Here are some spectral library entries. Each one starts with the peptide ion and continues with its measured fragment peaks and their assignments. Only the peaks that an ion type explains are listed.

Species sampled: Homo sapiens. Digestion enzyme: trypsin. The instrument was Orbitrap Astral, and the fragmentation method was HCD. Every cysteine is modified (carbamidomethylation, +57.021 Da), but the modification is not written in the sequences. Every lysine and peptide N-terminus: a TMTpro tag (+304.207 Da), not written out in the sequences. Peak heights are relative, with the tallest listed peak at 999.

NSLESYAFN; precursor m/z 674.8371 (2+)
[
120.080,975 immonium F
136.075,999 immonium Y
191.117,117 int(AF-CO)
199.071,64 int(ES-H2O)
217.084,31 int(ES)
219.113,76 int(AF)
223.106,70 int(SY-CO)
235.106,20 int(YA)
251.102,63 int(SY)
263.103,166 y2-NH3+
280.128,215 y2+
305.215,35 tag ion
322.138,40 int(SYA)
334.141,20 y3-NH3+
419.258,96 b1+
478.294,26 a2+
488.279,50 b2-H2O+
506.288,425 b2+
591.377,85 a3+
601.360,36 b3-H2O+
619.374,294 b3+
720.418,40 a4+
748.416,337 b4+
817.436,521 b5-H2O+
835.447,587 b5+
970.513,94 a6+
980.503,161 b6-H2O+
998.512,108 b6+
1069.547,173 b7+
]
ID confidence: 99%

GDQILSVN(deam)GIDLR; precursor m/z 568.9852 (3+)
[
201.121,61 int(LS)
229.117,77 int(ID)
288.201,864 y2+
477.265,245 b2+
516.313,79 y4+
573.333,581 y5+
577.330,69 a3+
605.319,999 b3+
688.358,603 y6+
718.402,419 b4+
787.425,64 y7+
874.455,269 y8+
]
ID confidence: 99%